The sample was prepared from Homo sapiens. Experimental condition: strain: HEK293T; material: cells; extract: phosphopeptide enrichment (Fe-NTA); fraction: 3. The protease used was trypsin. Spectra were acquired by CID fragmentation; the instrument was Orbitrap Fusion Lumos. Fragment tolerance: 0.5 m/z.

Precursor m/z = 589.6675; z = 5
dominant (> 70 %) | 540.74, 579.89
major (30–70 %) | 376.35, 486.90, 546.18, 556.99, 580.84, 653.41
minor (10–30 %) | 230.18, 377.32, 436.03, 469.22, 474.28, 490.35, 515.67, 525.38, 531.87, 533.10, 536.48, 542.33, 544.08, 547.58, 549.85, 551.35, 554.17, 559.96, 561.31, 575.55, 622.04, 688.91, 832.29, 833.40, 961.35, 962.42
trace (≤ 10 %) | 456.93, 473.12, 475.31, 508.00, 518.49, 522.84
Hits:
1. (+42.01)-AAAAAAAGDS(+79.97)DSWDADAFSVEDPVRK(+229.16) (toss-up)
2. (+42.01)-AAAAAAAGDSDS(+79.97)WDADAFSVEDPVRK(+229.16) (toss-up)
Positional isomers that this scan does not fully resolve.
From protein: Eukaryotic translation initiation factor 3 subunit J (EIF3J, O75822)
Protein positions: 2-27
Taxon: Homo sapiens
Neutral mass: 2943.301 Da
Labelled peaks, assuming the first: y1+ 376.35; y1+ isotope 377.32; b6+ 469.22; y6++ 486.90; y7++ 536.48; y8++ 579.89; y9++ 653.41; y10++ 688.91